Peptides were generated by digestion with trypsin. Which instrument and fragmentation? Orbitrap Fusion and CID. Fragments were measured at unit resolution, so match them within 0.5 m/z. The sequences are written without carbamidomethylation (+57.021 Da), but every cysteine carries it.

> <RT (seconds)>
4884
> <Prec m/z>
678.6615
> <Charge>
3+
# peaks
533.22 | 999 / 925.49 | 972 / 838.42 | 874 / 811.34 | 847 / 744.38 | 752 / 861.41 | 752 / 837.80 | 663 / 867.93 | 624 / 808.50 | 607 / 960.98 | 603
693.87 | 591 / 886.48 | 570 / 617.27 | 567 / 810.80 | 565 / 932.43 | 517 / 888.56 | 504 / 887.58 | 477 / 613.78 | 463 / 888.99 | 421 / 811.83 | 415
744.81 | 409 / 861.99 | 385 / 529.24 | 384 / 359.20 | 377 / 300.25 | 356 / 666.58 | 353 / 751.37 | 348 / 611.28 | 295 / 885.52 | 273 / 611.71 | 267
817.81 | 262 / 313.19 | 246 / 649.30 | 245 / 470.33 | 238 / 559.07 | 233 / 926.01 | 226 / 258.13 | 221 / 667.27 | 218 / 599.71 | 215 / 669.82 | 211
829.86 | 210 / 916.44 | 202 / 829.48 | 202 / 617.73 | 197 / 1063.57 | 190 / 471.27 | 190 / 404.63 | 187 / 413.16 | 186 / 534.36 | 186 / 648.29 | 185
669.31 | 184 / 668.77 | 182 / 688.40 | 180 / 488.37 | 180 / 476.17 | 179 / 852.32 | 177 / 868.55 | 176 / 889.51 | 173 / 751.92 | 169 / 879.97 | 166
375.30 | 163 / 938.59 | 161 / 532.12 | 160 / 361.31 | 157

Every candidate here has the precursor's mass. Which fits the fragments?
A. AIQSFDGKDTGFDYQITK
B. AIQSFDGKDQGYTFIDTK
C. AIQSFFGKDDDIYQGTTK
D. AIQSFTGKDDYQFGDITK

Final answer: D, AIQSFTGKDDYQFGDITK.

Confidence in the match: near certain
What each peak is:
313.19  b3
361.31  y3
476.17  y4
532.12  b10(2+)
533.22  y5
534.36  y5 iso1
613.78  b11(2+)
648.29  b6
668.77  b12-H2O(2+)
688.40  b7-NH3
693.87  y12(2+)
744.38  y13(2+)
751.37  b13(2+)
808.50  y7
817.81  y14(2+)
837.80  b15(2+)
861.41  y15(2+)
925.49  y16(2+)
1063.57  b10